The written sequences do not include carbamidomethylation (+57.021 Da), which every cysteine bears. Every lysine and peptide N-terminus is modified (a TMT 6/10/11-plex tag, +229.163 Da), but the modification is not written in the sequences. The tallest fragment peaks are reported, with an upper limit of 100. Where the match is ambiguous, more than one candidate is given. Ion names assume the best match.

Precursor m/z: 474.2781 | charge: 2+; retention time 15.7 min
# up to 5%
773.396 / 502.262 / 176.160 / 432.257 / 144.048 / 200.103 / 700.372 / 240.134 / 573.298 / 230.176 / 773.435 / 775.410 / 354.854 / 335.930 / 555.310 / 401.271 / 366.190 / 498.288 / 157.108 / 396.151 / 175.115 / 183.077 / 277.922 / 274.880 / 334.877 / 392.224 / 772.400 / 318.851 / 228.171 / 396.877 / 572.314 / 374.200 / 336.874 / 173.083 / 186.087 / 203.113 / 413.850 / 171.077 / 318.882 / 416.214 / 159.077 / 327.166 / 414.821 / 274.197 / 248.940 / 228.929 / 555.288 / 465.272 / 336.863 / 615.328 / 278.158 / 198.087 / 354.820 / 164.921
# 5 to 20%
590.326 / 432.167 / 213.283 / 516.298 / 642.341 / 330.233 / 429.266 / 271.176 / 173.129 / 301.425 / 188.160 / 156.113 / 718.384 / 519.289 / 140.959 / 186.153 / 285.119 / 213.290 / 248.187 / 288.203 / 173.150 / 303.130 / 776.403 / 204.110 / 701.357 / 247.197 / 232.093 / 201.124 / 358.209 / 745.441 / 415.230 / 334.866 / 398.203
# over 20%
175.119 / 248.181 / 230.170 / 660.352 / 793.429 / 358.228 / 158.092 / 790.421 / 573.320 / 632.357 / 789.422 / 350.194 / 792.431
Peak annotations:
175.12,y1
288.20,y2
432.26,y4
519.29,y5
590.33,y6
358.23,b1
429.27,b2
516.30,b3
573.32,b4
660.35,b5
773.44,b6
157.11,y1-H2O
158.09,y1-NH3
271.18,y2-NH3
358.21,y3-NH3
415.23,y4-NH3
502.26,y5-NH3
572.31,y6-H2O
573.30,y6-NH3
498.29,b3-H2O
555.31,b4-H2O
642.34,b5-H2O
330.23,a1
401.27,a2
632.36,a5
745.44,a6
465.27,p-H2O 2+
232.09,internal-SGS
303.13,internal-ASGS
230.17,intact tag
Proposed peptide: QASGSLR
Probability correct: 0.99
Molecular formula: C36[13C]4H71N12[15N]O13
Monoisotopic mass: 946.5399 Da
Matched intensity: 49%
Cleavages seen: 6 of 6
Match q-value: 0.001
Neutral mass: 946.542 Da
Residues whose order the peaks leave open: none

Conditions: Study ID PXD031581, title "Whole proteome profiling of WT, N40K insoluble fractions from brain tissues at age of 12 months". Biological source: Mus musculus. Experimental condition: run type: fraction series; material: hippocampus; time: 12 months of age; extract: RIPA-insoluble fraction (8 M urea, 2% SDS); tmt mix: wild type and N40K transgenic; fraction: 28. Proteins were proteolysed with trypsin. Fragmentation: HCD; instrument: Q Exactive HF.